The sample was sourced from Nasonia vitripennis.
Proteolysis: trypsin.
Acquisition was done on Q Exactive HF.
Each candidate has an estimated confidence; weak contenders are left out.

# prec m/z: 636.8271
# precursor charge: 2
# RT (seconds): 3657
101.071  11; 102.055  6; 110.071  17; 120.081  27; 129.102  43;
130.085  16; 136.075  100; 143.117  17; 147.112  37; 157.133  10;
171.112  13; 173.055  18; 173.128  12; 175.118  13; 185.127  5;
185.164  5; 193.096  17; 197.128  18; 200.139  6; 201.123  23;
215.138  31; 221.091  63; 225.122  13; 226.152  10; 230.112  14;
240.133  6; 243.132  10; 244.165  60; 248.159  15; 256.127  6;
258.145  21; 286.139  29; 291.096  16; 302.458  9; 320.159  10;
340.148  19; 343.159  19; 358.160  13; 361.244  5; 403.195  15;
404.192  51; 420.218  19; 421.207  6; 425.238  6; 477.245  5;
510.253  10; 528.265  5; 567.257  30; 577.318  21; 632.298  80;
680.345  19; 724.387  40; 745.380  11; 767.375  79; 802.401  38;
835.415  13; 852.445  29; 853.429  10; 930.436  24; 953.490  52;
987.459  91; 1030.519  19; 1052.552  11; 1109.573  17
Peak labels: 147.112 = y1+, 248.159 = y2+, 361.244 = y3+, 577.318 = y5+, 724.387 = y6+, 852.445 = y7+, 953.490 = y8+, 477.245 = y8++, 1052.552 = y9+, 1109.573 = y10+, 221.091 = b2+, 320.159 = b3+, 421.207 = b4+, 129.102 = y1-H2O+, 130.085 = y1-NH3+, 835.415 = y7-NH3+, 403.195 = b4-H2O+, 193.096 = a2+, 240.133 = internal GVT-H2O, 258.145 = internal GVT, 101.071 = imm. Q, 120.081 = imm. F, 136.075 = imm. Y
Putative peptide: YGVTQFTDLTK
Confidence: 0.99
Close rivals: nothing close
PTMs: none
Monoisotopic mass: 1271.6398 Da
Error: -0.1 ppm
Share of listed intensity explained: 39%
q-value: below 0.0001
Source protein: Cysteine proteinase CG12163 (100123649, A0A7M7G8P9)
Residues: 775-785
Looks chimeric with: DGLGYSLYC[+57.0215]PK, 2+, precursor 636.80. Ions: 173.055 = b2+, 244.165 = y2+, 286.139 = b3+, 343.159 = b4+, 404.192 = y3+, 567.257 = y4+, 680.345 = y5+, 767.375 = y6+, 930.436 = y7+, 987.459 = y8+